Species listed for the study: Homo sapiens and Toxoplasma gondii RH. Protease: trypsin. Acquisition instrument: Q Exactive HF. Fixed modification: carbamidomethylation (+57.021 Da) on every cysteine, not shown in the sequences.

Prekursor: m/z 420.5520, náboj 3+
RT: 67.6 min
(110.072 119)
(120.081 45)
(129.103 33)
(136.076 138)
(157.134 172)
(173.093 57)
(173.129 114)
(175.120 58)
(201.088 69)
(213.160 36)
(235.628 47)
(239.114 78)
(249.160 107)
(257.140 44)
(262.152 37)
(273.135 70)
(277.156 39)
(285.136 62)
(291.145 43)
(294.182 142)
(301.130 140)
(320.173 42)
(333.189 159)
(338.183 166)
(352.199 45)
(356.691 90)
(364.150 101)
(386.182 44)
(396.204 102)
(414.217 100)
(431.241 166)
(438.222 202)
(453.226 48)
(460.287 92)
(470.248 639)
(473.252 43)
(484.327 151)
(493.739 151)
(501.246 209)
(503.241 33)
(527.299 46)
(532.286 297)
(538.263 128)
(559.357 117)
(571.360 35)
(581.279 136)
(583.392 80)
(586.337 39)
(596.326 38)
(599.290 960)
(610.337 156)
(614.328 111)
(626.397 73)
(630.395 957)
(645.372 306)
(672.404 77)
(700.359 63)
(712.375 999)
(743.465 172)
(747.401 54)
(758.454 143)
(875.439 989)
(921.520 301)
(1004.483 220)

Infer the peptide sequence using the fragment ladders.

Precursor record: m/z 420.5520 | charge 3+ | neutral mass 1258.634 Da.

y ions in order from the C-terminus, measured from water plus a proton (19.018):
y1 175.120: +156.102 = R
y2 262.152: +87.032 = S
y3 333.189: +71.037 = A
y4 470.248: +137.059 = H
y5 599.290: +129.042 = E
y6 712.375: +113.085 = L/I
y7 875.439: +163.064 = Y
y8 1004.483: +129.044 = E
MH+ minus the last y ion: 255.16 = tentatively R + V, order unknown

Putting the steps together: [255.16 Da]EYLEHASR. This is not a full sequence. Each L may be isoleucine.

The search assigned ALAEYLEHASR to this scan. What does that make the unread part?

ALA weighs 255.158, for the gap of 255.16.
The peptide's calculated mass is 1258.631 Da.

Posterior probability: 99%
Identified fragments:
imm(H) 110.072
imm(Y) 136.076
a2 157.134
internal-AE-28 173.093
y1 175.120
internal-AE 201.088
y4^2 235.628
internal-YL-28 249.160
y2 262.152
internal-YL 277.156
y5-18^2 291.145
y3 333.189
y6^2 356.691
internal-AEY 364.150
y7^2 438.222
y4-17 453.226
y4 470.248
y8-18^2 493.739
y9^2 538.263
y5-18 581.279
y5 599.290
y6 712.375
y7 875.439
y8 1004.483